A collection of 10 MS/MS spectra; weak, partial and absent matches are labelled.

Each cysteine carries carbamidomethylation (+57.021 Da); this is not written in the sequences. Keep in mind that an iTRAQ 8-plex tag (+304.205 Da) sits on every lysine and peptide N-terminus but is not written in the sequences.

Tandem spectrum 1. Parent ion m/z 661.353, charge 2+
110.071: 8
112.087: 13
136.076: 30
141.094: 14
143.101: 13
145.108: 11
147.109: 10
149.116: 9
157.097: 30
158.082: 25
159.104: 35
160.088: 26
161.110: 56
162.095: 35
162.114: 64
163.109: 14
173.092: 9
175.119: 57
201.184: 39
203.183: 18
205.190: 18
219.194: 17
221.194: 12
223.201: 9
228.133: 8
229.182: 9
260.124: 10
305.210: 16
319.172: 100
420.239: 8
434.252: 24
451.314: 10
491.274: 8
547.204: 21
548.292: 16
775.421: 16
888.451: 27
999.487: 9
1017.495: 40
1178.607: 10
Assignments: y(3) at 319.172; y(1) at 175.119; y(9) at 888.451; b(1) at 434.252; whole tag at 305.210; b(3) at 548.292; b(5) at 775.421; immonium R-NH3 at 112.087; b(2) at 491.274; internal GGL at 228.133
Peptide: EGGLNLDGSR
Reliability: moderate
Not ruled out: nothing close

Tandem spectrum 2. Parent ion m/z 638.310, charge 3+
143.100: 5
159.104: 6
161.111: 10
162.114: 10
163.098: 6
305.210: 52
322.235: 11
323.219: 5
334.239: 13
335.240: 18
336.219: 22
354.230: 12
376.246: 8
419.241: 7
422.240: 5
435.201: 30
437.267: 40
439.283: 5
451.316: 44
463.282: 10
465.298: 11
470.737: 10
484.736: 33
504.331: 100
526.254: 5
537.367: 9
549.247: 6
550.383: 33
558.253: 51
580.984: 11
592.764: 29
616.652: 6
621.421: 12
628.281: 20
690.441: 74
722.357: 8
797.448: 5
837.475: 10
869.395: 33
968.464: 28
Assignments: -
Peptide: none found

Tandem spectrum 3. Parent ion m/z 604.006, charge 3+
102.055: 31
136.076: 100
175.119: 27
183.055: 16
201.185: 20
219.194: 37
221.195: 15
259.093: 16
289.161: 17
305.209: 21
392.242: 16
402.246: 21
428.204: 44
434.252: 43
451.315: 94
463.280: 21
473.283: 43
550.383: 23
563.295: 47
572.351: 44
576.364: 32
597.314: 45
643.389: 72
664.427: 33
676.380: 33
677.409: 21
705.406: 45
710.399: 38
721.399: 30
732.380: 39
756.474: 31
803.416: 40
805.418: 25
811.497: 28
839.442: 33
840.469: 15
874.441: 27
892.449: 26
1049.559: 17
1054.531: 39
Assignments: -
Peptide: no confident match

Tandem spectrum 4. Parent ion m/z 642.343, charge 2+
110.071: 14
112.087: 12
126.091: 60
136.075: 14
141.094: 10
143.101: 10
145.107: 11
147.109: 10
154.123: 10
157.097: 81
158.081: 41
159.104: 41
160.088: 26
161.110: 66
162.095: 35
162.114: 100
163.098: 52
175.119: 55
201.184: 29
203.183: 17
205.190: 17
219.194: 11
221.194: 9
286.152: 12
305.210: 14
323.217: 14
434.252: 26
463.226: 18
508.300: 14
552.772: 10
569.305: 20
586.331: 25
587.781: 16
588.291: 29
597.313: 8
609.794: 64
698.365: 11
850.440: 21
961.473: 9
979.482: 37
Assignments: y(1) at 175.119; b(1) at 434.252; y(5) at 586.331; y(7) at 850.440; y(5)-NH3 at 569.305; whole tag at 305.210; immonium Y at 136.075; y(2)-NH3 at 286.152; immonium R-NH3 at 112.087; b(3) at 698.365; b(2) at 597.313
Peptide: EYTPSVQR
Reliability: low
Not ruled out: nothing close

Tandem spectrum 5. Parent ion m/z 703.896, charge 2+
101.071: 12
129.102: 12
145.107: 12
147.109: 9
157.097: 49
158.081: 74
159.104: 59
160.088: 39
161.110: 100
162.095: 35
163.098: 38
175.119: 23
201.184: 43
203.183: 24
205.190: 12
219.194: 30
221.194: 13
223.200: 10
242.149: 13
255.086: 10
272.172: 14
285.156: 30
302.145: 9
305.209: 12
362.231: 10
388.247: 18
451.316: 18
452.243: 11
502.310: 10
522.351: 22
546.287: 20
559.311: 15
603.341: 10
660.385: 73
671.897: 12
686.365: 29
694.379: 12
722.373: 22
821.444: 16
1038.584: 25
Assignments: b(4)-CH4SO at 722.373; y(2) at 522.351; y(1) at 451.316; b(5)-CH4SO at 821.444; b(3)-CH4SO at 559.311; parent-CH4SO 2+ at 671.897; b(1) at 452.243
Peptide: M[Oxidation]GNYVAK
Reliability: very low
Not ruled out: nothing close

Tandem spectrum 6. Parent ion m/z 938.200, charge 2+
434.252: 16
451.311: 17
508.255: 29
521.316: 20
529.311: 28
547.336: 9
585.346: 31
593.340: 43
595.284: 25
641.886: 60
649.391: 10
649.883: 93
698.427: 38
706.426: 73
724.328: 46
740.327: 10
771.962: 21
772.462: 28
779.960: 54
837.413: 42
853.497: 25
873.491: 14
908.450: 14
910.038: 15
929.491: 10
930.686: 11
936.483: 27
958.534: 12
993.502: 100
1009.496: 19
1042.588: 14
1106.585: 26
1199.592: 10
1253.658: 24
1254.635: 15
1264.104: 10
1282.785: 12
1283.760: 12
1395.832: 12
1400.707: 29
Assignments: -
Peptide: unknown

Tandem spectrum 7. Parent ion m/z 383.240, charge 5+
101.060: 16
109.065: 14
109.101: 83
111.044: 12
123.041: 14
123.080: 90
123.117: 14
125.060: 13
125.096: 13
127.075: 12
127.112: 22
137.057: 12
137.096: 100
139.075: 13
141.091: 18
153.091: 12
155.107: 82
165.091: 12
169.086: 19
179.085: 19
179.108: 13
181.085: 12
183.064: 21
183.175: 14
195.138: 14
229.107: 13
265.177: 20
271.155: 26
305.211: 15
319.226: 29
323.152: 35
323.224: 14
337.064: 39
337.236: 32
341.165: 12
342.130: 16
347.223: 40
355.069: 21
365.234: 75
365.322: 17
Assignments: -
Peptide: not identified

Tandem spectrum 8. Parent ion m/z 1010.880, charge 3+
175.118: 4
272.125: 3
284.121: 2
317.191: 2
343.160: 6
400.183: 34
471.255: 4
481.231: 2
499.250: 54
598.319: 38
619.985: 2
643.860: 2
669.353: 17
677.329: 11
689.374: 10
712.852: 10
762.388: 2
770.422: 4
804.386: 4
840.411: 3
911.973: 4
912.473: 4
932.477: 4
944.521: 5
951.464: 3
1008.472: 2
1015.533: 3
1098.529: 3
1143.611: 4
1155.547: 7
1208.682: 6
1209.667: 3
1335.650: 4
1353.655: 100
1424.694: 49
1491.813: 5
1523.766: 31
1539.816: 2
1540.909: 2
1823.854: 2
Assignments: b(9) at 1208.682; b(12) at 1491.813; y(8) at 944.521; y(16) 2+ M+1 at 912.473; y(13) 2+ at 770.422; y(1) at 175.118; y(10) at 1143.611; y(16) 2+ at 911.973; y(9) at 1015.533; y(13) at 1539.816
Peptide: SFVLGIDTAPDAPWLQAATLENLQR
Reliability: moderate
Not ruled out: nothing close

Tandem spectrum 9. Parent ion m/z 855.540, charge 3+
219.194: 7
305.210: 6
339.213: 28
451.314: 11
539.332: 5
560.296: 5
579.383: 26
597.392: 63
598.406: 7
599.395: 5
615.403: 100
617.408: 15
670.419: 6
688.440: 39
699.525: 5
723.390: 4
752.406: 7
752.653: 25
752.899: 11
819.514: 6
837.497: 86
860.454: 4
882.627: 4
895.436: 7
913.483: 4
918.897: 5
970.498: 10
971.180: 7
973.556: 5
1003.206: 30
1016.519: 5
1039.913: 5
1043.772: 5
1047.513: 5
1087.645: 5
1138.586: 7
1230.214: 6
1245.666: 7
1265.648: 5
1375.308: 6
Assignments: -
Peptide: no confident match

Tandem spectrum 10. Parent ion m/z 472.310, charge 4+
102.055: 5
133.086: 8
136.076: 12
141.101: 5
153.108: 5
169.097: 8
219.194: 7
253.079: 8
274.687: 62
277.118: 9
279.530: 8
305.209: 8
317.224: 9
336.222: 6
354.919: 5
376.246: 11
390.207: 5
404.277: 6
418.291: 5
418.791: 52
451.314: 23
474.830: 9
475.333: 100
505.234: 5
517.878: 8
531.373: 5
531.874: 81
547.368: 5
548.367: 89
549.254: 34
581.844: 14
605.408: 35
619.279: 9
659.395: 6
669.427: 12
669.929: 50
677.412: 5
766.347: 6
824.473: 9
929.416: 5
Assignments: b(3) 2+ at 475.333; y(2) at 548.367; b(4) 2+ at 531.874; y(2) 2+ at 274.687; b(2) 2+ at 418.791; b(6) 2+ at 669.929; b(5) 2+ at 605.408; y(1) at 451.314; internal FE at 277.118; y(4) at 824.473; whole tag at 305.209; b(1) at 404.277; y(3)-H2O at 659.395; immonium E at 102.055; y(3) at 677.412
Peptide: VKLIFEPK
Reliability: very high
Not ruled out: nothing close
Intensity explained: 72%; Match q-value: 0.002; Order not shown by the fragments: none

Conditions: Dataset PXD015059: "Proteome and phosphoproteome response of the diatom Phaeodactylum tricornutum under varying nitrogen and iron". Species: Phaeodactylum tricornutum. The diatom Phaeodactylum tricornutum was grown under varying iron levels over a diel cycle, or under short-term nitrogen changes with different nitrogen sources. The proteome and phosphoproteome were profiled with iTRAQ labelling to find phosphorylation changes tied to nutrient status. Cleaved with trypsin. Instrument: LTQ Orbitrap Velos.